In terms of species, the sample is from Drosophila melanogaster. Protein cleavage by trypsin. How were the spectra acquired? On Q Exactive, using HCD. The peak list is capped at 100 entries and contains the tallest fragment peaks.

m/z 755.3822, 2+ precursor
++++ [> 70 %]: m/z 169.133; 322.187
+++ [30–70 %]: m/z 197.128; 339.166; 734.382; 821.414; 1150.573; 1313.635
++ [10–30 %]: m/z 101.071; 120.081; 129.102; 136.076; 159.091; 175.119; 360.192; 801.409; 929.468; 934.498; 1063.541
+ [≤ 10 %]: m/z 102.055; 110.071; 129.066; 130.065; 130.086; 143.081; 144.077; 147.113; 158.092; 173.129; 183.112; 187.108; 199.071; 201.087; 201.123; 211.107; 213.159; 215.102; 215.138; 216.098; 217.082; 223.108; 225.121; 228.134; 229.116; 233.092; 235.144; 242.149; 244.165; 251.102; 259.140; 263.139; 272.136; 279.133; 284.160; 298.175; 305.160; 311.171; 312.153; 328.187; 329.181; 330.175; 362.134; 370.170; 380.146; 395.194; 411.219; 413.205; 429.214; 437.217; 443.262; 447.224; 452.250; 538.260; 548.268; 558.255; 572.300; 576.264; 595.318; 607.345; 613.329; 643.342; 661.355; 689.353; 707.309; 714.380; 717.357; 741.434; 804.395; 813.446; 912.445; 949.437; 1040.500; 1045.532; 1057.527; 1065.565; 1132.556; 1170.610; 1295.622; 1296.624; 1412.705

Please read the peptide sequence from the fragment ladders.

The neutral mass calculated from the precursor m/z 755.3822 and charge 2+ is 1508.750 Da.

Beginning at water plus a proton (19.018), read the y ions from the C-terminus:
y1 175.119: +156.101 = R
y2 322.187: +147.068 = F
y3 437.217: +115.030 = D
y4 538.260: +101.043 = T
y6 734.382: +196.122 = a gap, perhaps P + V
y7 821.414: +87.032 = S
y8 934.498: +113.084 = L/I
y9 1063.541: +129.043 = E
y10 1150.573: +87.032 = S
y11 1313.635: +163.062 = Y
y12 1412.705: +99.070 = V
Step from the final y ion to the whole peptide (MH+): 97.05 = P

For the b series, read from the N-terminus and start from a proton (1.007):
b2 197.128: +196.121 = a gap, perhaps P + V
b3 360.192: +163.064 = Y
b4 447.224: +87.032 = S
b5 576.264: +129.040 = E
b6 689.353: +113.089 = L/I

Combined: PVYSELS(196.122 Da)TDFR. These steps give only the mass of each gap. I and L are not distinguished.

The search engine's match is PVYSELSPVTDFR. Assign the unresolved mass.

196.122 Da is PV, whose residues add up to 196.121.
Peptide mass: 1508.751 Da (calculated).

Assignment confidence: high, 99%
Ion assignments:
169.133: a2
322.187: y2
197.128: b2
1313.635: y11
821.414: y7
734.382: y6
1150.573: y10
136.076: imm Y
934.498: y8
360.192: b3
1063.541: y9
175.119: y1
120.081: imm F
576.264: b5
362.134: int. YSE-H2O
447.224: b4
201.123: int. LS
1412.705: y12
183.112: int. LS-H2O
558.255: b5-H2O
380.146: int. YSE
413.205: int. PVTD
251.102: int. YS
233.092: int. YS-H2O
102.055: imm E
298.175: int. LSP
429.214: b4-H2O
284.160: int. SPV
305.160: y2-NH3
217.082: int. SE
263.139: int. VY
235.144: int. VY-CO
717.357: y6-NH3
548.268: a5
538.260: y4
173.129: int. LS-CO
1296.624: y11-H2O M+1
689.353: b6
1295.622: y11-H2O
223.108: int. YS-CO
437.217: y3
661.355: a6
199.071: int. SE-H2O
158.092: y1-NH3
1132.556: y10-H2O
804.395: y7-NH3
1045.532: y9-H2O